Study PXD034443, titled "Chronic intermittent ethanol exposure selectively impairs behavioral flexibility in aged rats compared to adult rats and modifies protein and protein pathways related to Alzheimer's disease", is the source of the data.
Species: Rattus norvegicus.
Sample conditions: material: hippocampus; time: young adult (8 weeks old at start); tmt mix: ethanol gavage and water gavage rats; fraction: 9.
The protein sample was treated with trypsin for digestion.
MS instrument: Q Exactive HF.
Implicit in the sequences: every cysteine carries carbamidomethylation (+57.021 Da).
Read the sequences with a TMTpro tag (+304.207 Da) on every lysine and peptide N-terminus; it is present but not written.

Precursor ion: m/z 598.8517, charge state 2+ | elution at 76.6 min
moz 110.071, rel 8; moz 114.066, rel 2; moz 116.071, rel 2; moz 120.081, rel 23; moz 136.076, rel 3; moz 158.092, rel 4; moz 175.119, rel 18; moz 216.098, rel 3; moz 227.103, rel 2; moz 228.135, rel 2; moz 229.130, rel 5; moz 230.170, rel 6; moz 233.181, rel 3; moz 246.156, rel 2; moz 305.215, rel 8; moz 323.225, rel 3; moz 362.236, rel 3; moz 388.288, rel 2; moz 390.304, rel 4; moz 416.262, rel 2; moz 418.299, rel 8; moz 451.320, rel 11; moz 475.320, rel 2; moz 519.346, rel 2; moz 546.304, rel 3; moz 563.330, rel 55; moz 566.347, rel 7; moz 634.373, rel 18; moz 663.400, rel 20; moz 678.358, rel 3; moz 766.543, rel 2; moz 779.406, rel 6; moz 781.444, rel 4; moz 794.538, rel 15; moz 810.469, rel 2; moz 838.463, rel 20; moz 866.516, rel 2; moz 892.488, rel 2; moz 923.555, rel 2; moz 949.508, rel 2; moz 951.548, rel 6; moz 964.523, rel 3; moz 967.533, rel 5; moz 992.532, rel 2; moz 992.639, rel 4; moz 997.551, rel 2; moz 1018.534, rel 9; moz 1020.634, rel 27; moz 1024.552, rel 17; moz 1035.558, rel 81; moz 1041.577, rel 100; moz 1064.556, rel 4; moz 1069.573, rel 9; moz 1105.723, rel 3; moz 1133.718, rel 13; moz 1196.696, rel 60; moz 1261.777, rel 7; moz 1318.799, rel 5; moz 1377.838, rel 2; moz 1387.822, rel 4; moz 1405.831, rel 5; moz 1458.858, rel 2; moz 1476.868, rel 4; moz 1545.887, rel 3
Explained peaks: [(175.119, "y1"), (246.156, "y2"), (416.262, "y4"), (563.330, "y5"), (678.358, "y6"), (779.406, "y7"), (418.299, "b1"), (519.346, "b2"), (634.373, "b3"), (781.444, "b4"), (838.463, "b5"), (951.548, "b6"), (158.092, "y1-NH3"), (229.130, "y2-NH3"), (546.304, "y5-NH3"), (390.304, "a1"), (810.469, "a5"), (923.555, "a6"), (1196.696, "parent"), (120.081, "imm F"), (305.215, "tag ion")]
Proposed peptide: ITDFGLAR
Assignment confidence: 99%
Could also be: none
PTMs: only the fixed ones
Calculated mass: 1195.6886 Da
Backbone bonds with an ion: 7 of 7
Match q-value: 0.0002
Observed mass: 1195.689 Da
Order not shown by the fragments: none